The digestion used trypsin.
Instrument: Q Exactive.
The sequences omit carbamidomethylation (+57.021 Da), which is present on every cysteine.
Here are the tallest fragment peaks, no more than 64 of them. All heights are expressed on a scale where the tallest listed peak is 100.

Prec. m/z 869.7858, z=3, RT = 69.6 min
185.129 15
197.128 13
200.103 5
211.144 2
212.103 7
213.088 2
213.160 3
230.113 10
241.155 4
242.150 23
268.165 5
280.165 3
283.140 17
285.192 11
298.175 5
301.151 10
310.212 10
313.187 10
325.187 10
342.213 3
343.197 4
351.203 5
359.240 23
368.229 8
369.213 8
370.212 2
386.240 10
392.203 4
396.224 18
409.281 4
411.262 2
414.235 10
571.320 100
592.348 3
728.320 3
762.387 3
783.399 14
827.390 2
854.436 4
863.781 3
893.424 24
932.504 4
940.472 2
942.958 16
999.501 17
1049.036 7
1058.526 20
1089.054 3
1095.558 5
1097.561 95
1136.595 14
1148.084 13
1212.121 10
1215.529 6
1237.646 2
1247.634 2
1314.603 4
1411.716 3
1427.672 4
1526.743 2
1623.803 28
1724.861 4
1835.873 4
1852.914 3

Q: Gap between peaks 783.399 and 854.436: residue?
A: Taking the difference yields 71.037, in agreement with alanine (A), residue mass 71.037.

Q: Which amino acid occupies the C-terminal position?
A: Arginine, written R.

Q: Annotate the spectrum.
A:
| m/z | ion |
|---|---|
| 185.129 | b2 |
| 197.128 | int(PV) |
| 200.103 | int(AGA) |
| 212.103 | int(GAT-18) |
| 213.088 | int(PD) |
| 213.160 | int(VI) |
| 230.113 | int(GAT) |
| 242.150 | b3 |
| 280.165 | int(TPV-18) |
| 285.192 | a4 |
| 298.175 | int(TPV) |
| 301.151 | int(AGAT) |
| 310.212 | int(PVI) |
| 313.187 | b4 |
| 342.213 | y3-17 |
| 359.240 | y3 |
| 369.213 | int(ATPV) |
| 386.240 | a5 |
| 392.203 | y7(2+) |
| 396.224 | b5-18 |
| 409.281 | int(PVIV) |
| 411.262 | int(TPVI) |
| 414.235 | b5 |
| 571.320 | y5 |
| 592.348 | b7-18 |
| 728.320 | int(PTREED) |
| 783.399 | y7 |
| 854.436 | y8 |
| 863.781 | p-18(3+) |
| 893.424 | y16(2+) |
| 942.958 | y17(2+) |
| 999.501 | y18(2+) |
| 1049.036 | y19(2+) |
| 1058.526 | y10 |
| 1089.054 | y20-17(2+) |
| 1097.561 | y20(2+) |
| 1148.084 | y21(2+) |
| 1212.121 | y23(2+) |
| 1247.634 | y24(2+) |

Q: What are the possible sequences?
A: LAGATPVIVPTREEDGFAPDPDAIR
Match probability: 99%

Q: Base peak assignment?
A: Peak at m/z 571.320, assigned y5: the last 5 residues (PDAIR), charge 1+.

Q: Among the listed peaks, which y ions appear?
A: y3, y5, y7, y8, y10, y16, y17, y18, y19, y20, y21, y23 and y24.